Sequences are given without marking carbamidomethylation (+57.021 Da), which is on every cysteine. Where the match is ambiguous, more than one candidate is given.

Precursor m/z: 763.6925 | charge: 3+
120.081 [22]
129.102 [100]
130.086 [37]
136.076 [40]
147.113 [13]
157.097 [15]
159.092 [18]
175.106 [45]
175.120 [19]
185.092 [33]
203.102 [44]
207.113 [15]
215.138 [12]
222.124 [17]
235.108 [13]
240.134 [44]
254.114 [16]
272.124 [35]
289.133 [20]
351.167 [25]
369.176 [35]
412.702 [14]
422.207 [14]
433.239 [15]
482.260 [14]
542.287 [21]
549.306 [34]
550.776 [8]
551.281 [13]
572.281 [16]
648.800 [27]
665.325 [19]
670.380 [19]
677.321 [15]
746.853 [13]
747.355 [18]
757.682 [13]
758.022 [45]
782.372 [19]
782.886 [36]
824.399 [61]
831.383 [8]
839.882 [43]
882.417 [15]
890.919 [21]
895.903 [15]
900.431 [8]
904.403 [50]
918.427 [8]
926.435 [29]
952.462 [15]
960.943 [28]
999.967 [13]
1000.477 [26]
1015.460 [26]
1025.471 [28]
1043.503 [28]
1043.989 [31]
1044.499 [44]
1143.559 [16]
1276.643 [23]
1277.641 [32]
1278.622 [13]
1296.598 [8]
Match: [-17.0265]-QKELEDAYWKDDDKHVMR
Match confidence: almost certain, 99%
Next best: none
Modifications: cyclisation to pyroglutamate on the N-terminus | Chemical formula: C100H149N27O33S | Theoretical neutral mass: 2288.0532 Da | Error: +1.1 ppm | Share of listed intensity explained: 45% | Bond coverage: 13 of 17 | Protein's organism: Homo sapiens | Precursor neutral mass: 2288.056 Da | Order taken from the database: Q1-K2, H15-M17
Assignments:
- Y immonium, 136.08
- W immonium, 159.09
- y1, 175.12
- b3++, 185.09
- internal AY-CO, 207.11
- b2-H2O, 222.12
- internal AY, 235.11
- b2, 240.13
- y2-NH3, 289.13
- b3-H2O, 351.17
- b3, 369.18
- b4, 482.26
- y4, 542.29
- y9++, 572.28
- y10++, 665.33
- y5, 670.38
- y11++, 746.85
- y11++ isotope, 747.36
- prec-H2O+++, 757.68
- prec-NH3+++, 758.02
- y12++, 782.37
- y13-NH3++, 831.38
- y13++, 839.88
- y7-H2O, 882.42
- y14-NH3++, 895.90
- y7, 900.43
- y14++, 904.40
- y15++, 960.94
- y8, 1015.46
- y16++, 1025.47
- y9, 1143.56

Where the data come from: Organism of origin: Homo sapiens. Experimental condition: strain: HEK293T; medium: DMEM with 10% fetal calf serum and 2 mM glutamine; method: Q Exactive, HCD, label-free. Protease: trypsin. Fragmentation was done with HCD.